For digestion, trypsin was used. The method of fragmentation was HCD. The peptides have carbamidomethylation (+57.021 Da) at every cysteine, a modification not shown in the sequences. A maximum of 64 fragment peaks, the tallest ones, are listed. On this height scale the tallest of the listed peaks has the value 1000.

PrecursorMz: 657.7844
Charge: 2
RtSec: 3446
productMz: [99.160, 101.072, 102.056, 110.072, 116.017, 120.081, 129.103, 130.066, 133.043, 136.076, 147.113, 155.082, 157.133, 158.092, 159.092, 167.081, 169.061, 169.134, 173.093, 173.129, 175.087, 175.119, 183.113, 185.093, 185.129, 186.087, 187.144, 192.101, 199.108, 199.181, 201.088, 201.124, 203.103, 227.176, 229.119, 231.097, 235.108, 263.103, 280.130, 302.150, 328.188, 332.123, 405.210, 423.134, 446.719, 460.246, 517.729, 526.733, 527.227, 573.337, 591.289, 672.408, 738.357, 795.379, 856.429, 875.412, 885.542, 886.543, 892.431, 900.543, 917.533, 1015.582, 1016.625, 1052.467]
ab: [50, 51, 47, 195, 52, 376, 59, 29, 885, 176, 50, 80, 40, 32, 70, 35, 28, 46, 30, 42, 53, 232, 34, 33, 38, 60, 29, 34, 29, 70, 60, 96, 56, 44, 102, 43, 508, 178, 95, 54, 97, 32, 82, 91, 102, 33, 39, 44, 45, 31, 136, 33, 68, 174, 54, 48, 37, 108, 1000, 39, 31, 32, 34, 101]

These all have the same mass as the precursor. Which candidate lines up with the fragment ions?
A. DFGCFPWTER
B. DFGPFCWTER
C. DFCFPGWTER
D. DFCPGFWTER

DFCPGFWTER (D). Ion matches (b and y): 6 for A, 6 for B, 9 for C and 11 for D.

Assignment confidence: 99%
Ion assignments: {"immonium E": 102.056, "immonium F": 120.081, "immonium C(cam)": 133.043, "internal PG": 155.082, "y(1)-NH3": 158.092, "immonium W": 159.092, "y(1)": 175.119, "internal TE-CO": 203.103, "internal TE": 231.097, "a(2)": 235.108, "b(2)": 263.103, "internal PGF": 302.150, "y(3)": 405.210, "b(3)": 423.134, "y(7)++": 446.719, "y(8)-H2O++": 517.729, "y(8)++": 526.733, "y(4)": 591.289, "y(5)": 738.357, "y(6)": 795.379, "y(7)-NH3": 875.412, "y(7)": 892.431, "y(8)": 1052.467}